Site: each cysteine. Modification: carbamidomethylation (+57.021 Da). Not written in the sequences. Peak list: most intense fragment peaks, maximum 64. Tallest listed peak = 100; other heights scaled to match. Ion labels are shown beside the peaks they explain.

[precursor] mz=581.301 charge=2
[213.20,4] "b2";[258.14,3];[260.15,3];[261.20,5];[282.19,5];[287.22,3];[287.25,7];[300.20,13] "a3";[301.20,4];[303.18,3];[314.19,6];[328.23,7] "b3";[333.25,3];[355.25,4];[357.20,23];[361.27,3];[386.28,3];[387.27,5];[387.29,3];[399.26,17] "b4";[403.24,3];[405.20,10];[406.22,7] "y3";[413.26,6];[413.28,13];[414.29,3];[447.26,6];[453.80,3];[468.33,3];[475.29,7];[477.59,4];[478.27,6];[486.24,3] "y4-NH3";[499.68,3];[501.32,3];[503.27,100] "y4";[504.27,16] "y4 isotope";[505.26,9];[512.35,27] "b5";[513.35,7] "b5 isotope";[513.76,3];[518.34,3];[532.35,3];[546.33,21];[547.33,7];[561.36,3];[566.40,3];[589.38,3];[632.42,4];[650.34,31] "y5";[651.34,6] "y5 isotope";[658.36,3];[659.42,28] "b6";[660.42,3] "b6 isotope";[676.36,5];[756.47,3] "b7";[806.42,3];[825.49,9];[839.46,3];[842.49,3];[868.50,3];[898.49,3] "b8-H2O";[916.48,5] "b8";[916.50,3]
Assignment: VLDALFPCVQ, secure
Modified residues: only the fixed ones
Calculated monoisotopic mass: 1160.5900 Da
Matched intensity: 53%
Taxon: Saccharomyces cerevisiae
Precursor neutral mass: 1160.587 Da
Order not shown by the fragments: V1-L2, V9-Q10

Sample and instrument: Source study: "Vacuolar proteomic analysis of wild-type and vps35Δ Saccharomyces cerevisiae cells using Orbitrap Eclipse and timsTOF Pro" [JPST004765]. This one is from Saccharomyces cerevisiae. The sample: strain: BY4741; material: isolated vacuoles; genotype: wild type; time: stationary phase. The peptides come from proteins digested with trypsin. Expect fragment mass errors of up to 0.5 m/z.